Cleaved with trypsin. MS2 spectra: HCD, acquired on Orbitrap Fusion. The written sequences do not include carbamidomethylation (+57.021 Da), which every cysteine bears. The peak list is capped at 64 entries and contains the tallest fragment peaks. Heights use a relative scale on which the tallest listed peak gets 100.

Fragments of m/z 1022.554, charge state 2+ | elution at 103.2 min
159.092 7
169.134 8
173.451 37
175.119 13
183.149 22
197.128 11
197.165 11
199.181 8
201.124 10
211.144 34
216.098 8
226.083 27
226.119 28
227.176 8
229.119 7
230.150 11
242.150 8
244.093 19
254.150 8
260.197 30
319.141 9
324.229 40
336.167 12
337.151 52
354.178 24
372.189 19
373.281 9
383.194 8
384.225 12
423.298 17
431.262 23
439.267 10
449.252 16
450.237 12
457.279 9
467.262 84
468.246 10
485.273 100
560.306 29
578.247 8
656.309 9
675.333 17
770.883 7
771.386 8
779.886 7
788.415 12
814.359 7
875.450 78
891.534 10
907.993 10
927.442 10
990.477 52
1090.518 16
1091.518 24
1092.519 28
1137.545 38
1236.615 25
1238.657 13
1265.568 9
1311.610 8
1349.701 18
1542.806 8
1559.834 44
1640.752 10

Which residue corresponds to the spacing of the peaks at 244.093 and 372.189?
Here the gap is 128.096, a match for lysine (K) with its residue mass of 128.095.

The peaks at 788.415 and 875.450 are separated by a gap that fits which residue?
Between the peaks lies a gap of 87.035, matching serine (S), for which the residue mass is 87.032.

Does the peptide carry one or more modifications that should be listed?
Yes, it carries deamidation on N10.

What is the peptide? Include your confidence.
ENKLPIIVFN[Deamidated]SLDEGNLK
Probability correct: 0.99

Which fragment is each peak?
| m/z | ion |
|---|---|
| 183.149 | int(LP-CO) |
| 199.181 | int(II-CO) |
| 201.124 | int(SL) |
| 211.144 | int(LP) |
| 216.098 | a2 |
| 226.083 | b2-H2O |
| 227.176 | int(II) |
| 229.119 | int(LD) |
| 244.093 | b2 |
| 260.197 | y2 |
| 324.229 | int(LPI) |
| 354.178 | b3-H2O |
| 372.189 | b3 |
| 423.298 | int(PIIV) |
| 431.262 | y4 |
| 457.279 | a4 |
| 467.262 | b4-H2O |
| 468.246 | b4-NH3 |
| 485.273 | b4 |
| 560.306 | y5 |
| 675.333 | y6 |
| 771.386 | y7-NH3 |
| 788.415 | y7 |
| 875.450 | y8 |
| 990.477 | y9 |
| 1137.545 | y10 |
| 1236.615 | y11 |
| 1349.701 | y12 |
| 1542.806 | y14-NH3 |
| 1559.834 | y14 |

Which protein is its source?
Uridylate kinase (pyrH, Q8R6G5), residues 207 to 224.

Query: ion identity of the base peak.
m/z 485.273 is assigned as b4, that is, the first 4 residues (ENKL), charge 1+.

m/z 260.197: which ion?
m/z 260.197 is labelled y2, which refers to the last 2 residues (LK), charge 1+.

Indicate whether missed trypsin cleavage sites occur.
1; cleavage was missed after K3.